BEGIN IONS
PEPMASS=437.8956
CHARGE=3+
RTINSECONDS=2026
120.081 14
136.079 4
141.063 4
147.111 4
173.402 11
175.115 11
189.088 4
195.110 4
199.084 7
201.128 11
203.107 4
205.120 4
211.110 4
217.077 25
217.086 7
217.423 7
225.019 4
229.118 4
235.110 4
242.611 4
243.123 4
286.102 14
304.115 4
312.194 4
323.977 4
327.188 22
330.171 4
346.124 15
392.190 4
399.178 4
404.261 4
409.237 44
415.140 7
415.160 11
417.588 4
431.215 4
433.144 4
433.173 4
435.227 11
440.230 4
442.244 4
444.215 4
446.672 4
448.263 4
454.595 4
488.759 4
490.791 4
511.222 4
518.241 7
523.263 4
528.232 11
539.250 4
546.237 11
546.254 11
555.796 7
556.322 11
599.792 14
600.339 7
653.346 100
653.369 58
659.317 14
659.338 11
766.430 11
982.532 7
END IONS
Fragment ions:
y1 +R: 175.115
y3 +PH: 409.237
y3(2+): 205.120
y5 +PF: 653.346
y5(2+): 327.188
y6 +I: 766.430
y8 +SE: 982.532
y10(2+) +SE: 599.792
b2 +IS: 201.128
b3 +E: 330.171
b5 +SE: 546.237
b6 +I: 659.317
y3-NH3: 392.190
b4-H2O: 399.178
b5-H2O: 528.232
a5: 518.241
SE-CO internal: 189.088
SE internal: 217.086
SES-H2O internal: 286.102
SES internal: 304.115
ESE internal: 346.124
Imm-F: 120.081
Best hit: ISESEIPFPHR
Conf.: strong
Competing matches: ISESELPFPHR - very weak
The I/L forms fit the peaks equally well.
Elemental formula: C59H90N16O18
Calculated monoisotopic mass: 1310.6619 Da
Precursor mass error: +2.3 ppm
Backbone bonds with an ion: 7 of 10

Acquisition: The sample analysed here came from Vitis vinifera. Experimental condition: material: leaf apoplastic fluid; extract: apoplastic proteins, methanol/ammonium acetate precipitated, in-gel trypsin digest. Proteolysis: trypsin. Mass spectrometer: TripleTOF 6600.